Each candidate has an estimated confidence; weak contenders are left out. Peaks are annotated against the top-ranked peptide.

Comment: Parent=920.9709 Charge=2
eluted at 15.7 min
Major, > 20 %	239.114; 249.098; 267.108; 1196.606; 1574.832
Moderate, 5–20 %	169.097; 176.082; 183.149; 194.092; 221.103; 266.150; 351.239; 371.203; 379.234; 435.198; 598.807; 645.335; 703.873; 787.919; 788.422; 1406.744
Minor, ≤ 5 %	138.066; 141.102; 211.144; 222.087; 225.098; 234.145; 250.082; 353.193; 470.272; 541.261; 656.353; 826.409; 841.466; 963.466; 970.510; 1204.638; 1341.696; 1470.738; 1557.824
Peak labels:
int PA-CO 141.10
int PA 169.10
int PI-CO 183.15
int PI 211.14
int HS 225.10
y(2) 234.15
a(2) 239.11
b(2)-H2O 249.10
int PAP 266.15
b(2) 267.11
y(3)-H2O 353.19
y(3) 371.20
int PAPI 379.23
b(4) 435.20
y(4) 470.27
int PEEGK 541.26
y(10)++ 598.81
b(6) 645.34
y(5) 656.35
y(12)++ 703.87
y(14)++ 787.92
y(14)++ M+1 788.42
y(7) 841.47
y(8) 970.51
y(10) 1196.61
y(12) 1406.74
b(13) 1470.74
y(14) 1574.83
Putative IDs:
- HEPAPIPEEGKWVHSK, near certain
Mods: none
Calculated monoisotopic mass: 1839.9268 Da
Share of listed intensity explained: 86%
Backbone bonds with an ion: 9 of 15
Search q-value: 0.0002
From protein: NIF system FeS cluster assembly NifU N-terminal domain-containing protein (RIL182_01791, C7GFG2)
Position in protein: 19-34
Organism: Roseburia intestinalis
Observed mass: 1839.927 Da
Residues the ladder does not order: H1-E2, P3-A4, P5-I6, P7-E8, G10-K11, S15-K16

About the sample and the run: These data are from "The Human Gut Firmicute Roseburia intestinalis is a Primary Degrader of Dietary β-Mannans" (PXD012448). Derived from Roseburia intestinalis L1-82. Sample details: strain: L1-82; genome: PRJNA30005; medium: YCFA with 0.5% acetylated galactoglucomannan; time: mid-exponential phase. Protease for the digest: trypsin. Instrument: Q Exactive (fragmentation by HCD).